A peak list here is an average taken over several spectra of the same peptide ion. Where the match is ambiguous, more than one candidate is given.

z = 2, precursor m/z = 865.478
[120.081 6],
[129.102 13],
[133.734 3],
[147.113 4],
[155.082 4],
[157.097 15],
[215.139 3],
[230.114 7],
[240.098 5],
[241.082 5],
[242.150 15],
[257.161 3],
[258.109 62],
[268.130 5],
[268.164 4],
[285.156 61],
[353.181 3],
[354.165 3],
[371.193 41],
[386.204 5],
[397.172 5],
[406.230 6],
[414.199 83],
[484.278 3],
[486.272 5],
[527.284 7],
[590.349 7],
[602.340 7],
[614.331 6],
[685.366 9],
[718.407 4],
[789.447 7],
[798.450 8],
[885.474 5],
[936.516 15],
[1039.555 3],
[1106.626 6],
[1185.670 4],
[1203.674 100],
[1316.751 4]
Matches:
* [Carbamyl]-IQELPGIFAQALSTAK - 0.99
Monoisotopic mass: 1728.9410 Da
Explained intensity: 90%
From protein: Chaperone SurA (surA, P0ABZ6)
Organism: Escherichia coli
Marked peaks: 147.113 y1, 406.230 y4, 590.349 y6, 718.407 y7, 789.447 y8, 936.516 y9, 1106.626 y11, 1203.674 y12, 602.340 y12²⁺, 1316.751 y13, 157.097 b1, 285.156 b2, 414.199 b3, 527.284 b4, 1185.670 y12-H2O, 268.130 b2-NH3, 397.172 b3-NH3, 129.102 a1, 257.161 a2, 386.204 a3, 155.082 internal-PG, 230.114 internal-QE-CO, 240.098 internal-QE-H2O, 258.109 internal-QE, 268.164 internal-LPG, 353.181 internal-QEL-H2O, 371.193 internal-QEL, 486.272 internal-PGIFA, 614.331 internal-PGIFAQ, 120.081 imm. F

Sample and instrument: Source organism: Escherichia coli. MS2 fragmentation method: HCD.